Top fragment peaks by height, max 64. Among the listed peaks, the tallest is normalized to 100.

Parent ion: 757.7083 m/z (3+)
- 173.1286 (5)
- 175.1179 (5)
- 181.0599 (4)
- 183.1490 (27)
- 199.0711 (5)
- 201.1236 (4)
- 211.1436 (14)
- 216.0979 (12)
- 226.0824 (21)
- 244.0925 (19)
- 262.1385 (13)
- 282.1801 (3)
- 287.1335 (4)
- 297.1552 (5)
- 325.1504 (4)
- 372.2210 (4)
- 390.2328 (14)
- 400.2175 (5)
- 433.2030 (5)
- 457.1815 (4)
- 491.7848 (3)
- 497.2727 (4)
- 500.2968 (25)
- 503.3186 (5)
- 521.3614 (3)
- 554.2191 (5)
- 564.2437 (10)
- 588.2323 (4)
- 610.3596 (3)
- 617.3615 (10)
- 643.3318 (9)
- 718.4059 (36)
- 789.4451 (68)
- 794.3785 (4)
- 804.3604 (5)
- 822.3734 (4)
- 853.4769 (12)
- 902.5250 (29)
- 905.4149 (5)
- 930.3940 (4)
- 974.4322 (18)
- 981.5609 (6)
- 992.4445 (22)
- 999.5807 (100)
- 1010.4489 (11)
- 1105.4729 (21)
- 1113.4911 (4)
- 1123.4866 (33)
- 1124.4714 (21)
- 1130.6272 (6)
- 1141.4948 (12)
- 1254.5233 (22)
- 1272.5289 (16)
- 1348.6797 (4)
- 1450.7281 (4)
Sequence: ENVDNLHTSMMPLATNLKDK
Confidence: firm
Modifications: none | Formula: C95H159N27O33S2 | Error: -0.2 ppm | Intensity explained: 83% | Backbone bonds with an ion: 13 of 19 | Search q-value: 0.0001 | Residues whose order the peaks leave open: E1-N2, V3-H7, D19-K20
Assigned peaks: 999.58 is y9; 789.45 is y7; 718.41 is y6; 1123.49 is b10-H2O; 902.53 is y8; 183.15 is PL-CO internal; 500.30 is y9(2+); 992.44 is b9-H2O; 1254.52 is b11-H2O; 226.08 is b2-H2O; 1124.47 is b10-NH3; 244.09 is b2; 1272.53 is b11; 211.14 is PL internal; 390.23 is y3; 262.14 is y2; 1141.49 is b10; 216.10 is a2; 1010.45 is b9; 617.36 is y5; 981.56 is y9-H2O; 1130.63 is y10; 554.22 is b5-H2O; 804.36 is b7-H2O; 905.41 is b8-H2O; 400.22 is LATN internal; 503.32 is y4; 822.37 is b7; 287.13 is ATN internal; 372.22 is y3-H2O; 325.15 is b3-H2O; 794.38 is a7; 497.27 is PLATN internal; 1348.68 is y12; 1113.49 is a10; 491.78 is y9-NH3(2+); 282.18 is PLA internal

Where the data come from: Proteolysis: trypsin. MS instrument: Q Exactive Plus.